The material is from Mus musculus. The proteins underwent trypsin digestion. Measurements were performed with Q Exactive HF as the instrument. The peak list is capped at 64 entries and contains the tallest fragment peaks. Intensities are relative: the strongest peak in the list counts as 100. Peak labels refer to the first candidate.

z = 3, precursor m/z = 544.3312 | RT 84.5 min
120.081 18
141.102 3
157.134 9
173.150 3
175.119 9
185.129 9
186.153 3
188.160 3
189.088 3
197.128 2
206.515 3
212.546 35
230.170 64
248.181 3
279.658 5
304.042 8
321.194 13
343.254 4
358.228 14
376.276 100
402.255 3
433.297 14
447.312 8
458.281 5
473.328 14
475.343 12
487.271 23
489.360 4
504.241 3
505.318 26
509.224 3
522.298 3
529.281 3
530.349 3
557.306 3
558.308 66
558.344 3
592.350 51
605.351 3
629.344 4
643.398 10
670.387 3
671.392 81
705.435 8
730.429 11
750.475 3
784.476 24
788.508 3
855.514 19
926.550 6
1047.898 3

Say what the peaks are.
376.276 y1, 505.318 y2, 592.350 y3, 705.435 y4, 358.228 b1, 487.271 b2, 558.308 b3, 671.392 b4, 784.476 b5, 855.514 b6, 926.550 b7, 643.398 a4, 157.134 AL-CO internal, 185.129 AL internal, 230.170 intact tag

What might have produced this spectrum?
[+229.1629]-QEALLAAISEK[+229.1629]
How sure: 0.99

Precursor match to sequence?
The calculated m/z comes out at 544.3308, for an error of +0.6 ppm.

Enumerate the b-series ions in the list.
b1, b2, b3, b4, b5, b6 and b7.

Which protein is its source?
ERC protein 2 (Erc2, Q6PH08), residues 856 to 866; it is shared, with other genes numbering 1.